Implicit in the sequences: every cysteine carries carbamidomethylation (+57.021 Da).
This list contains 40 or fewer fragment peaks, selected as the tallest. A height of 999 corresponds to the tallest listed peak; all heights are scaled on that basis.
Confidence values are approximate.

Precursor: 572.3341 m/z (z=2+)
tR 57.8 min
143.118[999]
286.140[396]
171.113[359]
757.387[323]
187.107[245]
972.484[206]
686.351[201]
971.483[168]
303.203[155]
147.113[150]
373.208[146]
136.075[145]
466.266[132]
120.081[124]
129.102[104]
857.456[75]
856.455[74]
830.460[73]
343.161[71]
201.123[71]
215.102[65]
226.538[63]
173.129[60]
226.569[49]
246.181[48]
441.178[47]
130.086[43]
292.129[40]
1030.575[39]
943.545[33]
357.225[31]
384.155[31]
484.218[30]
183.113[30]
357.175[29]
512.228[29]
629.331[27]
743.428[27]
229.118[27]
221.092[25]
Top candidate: ISISTVGIPEK
P(correct): 90%
PTMs: none | Elemental formula: C51H90N12O17 | Mass error: -0.9 ppm | Matched intensity: 16% | Cleavages seen: 6 of 10 | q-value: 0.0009 | Source protein: Probable dual-specificity RNA methyltransferase RlmN (rlmN, H9UEP5) | Position in protein: 188-198 | Protein's organism: Fervidobacterium pennivorans
Matched peaks:
| m/z | ion |
|---|---|
| 147.113 | y1 |
| 373.208 | y3 |
| 743.428 | y7 |
| 830.460 | y8 |
| 943.545 | y9 |
| 1030.575 | y10 |
| 201.123 | b2 |
| 129.102 | y1-H2O |
| 130.086 | y1-NH3 |
| 183.113 | b2-H2O |
| 173.129 | a2 |
Probable second peptide in the scan: GIDVAGYYGVK, charge 2, m/z 571.30; its peaks: b2 171.113, y2 246.181, b3 286.140, y3 303.203, y4 466.266, y5 629.331, y6 686.351, y7 757.387, y8 856.455, y9 971.483

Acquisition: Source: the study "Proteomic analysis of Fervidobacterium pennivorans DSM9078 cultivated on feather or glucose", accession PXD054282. Origin (species): Fervidobacterium pennivorans DSM 9078. Conditions of this sample: strain: DSM 9078; genome: CP003260. The enzyme used for digestion was trypsin. Instrument: Orbitrap Exploris 480.